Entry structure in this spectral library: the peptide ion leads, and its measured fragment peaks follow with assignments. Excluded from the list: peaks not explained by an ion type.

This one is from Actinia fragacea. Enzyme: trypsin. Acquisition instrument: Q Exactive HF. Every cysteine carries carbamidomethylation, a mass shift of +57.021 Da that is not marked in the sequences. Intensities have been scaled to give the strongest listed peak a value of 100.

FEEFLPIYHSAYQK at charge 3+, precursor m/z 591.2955
101.071 4 immonium Q
102.055 8 immonium E
110.071 7 immonium H
120.080 100 immonium F
129.102 9 y1-H2O
130.086 5 y1-NH3
136.075 10 immonium Y
147.112 6 y1
183.149 11 int LP-CO
211.143 8 int LP
249.122 56 a2
258.144 6 y2-NH3
259.091 8 int EE
259.107 5 b2-H2O
277.117 37 b2
374.205 3 int PIY
388.148 5 b3-H2O
406.159 9 b3
448.715 5 y7++
509.269 3 y4
553.782 26 y9++
596.303 10 y5
610.322 5 y10++
733.355 9 y6
896.416 14 y7
1009.500 4 y8
1106.557 30 y9
P(correct): 99%

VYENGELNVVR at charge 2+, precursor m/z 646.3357
102.055 10 immonium E
136.075 100 immonium Y
172.071 8 int NG
175.118 25 y1
214.118 7 int NV
226.081 4 int EN-H2O
235.143 94 a2
243.132 3 int EL
244.092 5 int EN
263.138 36 b2
265.117 15 int YE-CO
274.186 10 y2
293.112 15 int YE
301.113 16 int ENG
373.253 6 y3
392.181 3 b3
487.296 15 y4
600.379 30 y5
729.420 9 y6
786.443 38 y7
883.454 7 y8-NH3
900.485 64 y8
1011.512 13 y9-H2O
1012.502 12 y9-NH3
1029.532 86 y9
1175.559 5 y10-NH3
1192.594 15 y10
P(correct): 99%

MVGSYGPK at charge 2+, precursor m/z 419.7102
104.053 65 immonium M
129.102 30 y1-H2O
130.086 13 y1-NH3
136.075 46 immonium Y
147.112 33 y1
203.120 91 a2
226.154 9 y2-H2O
231.115 12 b2
244.165 28 y2
301.186 21 y3
464.248 11 y4
551.276 8 y5
608.301 100 y6
707.369 40 y7
P(correct): 99%

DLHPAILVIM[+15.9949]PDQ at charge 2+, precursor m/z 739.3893
110.071 11 immonium H
130.049 10 y1-NH3
147.076 35 y1
213.086 31 int PD
245.075 6 y2-NH3
262.103 32 y2
348.162 7 b3-H2O
359.154 100 y3
366.175 43 b3
395.264 7 int PAIL
506.189 9 y4
534.265 17 b5
647.347 27 b6
732.435 8 a7
760.430 33 b7
831.503 7 a8
859.497 42 b8
972.581 36 b9
1119.615 24 b10
P(correct): 99%